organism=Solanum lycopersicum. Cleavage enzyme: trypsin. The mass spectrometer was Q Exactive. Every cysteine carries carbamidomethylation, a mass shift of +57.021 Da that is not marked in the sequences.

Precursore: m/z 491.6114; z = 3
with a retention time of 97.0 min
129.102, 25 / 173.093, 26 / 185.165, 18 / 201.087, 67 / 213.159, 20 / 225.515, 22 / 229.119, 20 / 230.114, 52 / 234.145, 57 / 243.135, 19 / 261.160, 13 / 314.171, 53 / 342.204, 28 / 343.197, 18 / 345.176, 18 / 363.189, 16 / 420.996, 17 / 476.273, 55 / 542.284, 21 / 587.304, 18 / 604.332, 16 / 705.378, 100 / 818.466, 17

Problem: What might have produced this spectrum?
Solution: AEIVELITQLESK (0.99)

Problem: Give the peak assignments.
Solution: 234.15 = y(2)+, 363.19 = y(3)+, 476.27 = y(4)+, 604.33 = y(5)+, 705.38 = y(6)+, 818.47 = y(7)+, 201.09 = b(2)+, 314.17 = b(3)+, 542.28 = b(5)+, 129.10 = y(1)-H2O+, 345.18 = y(3)-H2O+, 587.30 = y(5)-NH3+, 173.09 = a(2)+, 185.17 = internal IV-CO, 213.16 = internal IV, 229.12 = internal VE, 230.11 = internal TQ, 243.14 = internal EI, 342.20 = internal EIV, 343.20 = internal ITQ

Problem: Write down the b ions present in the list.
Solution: b2, b3 and b5.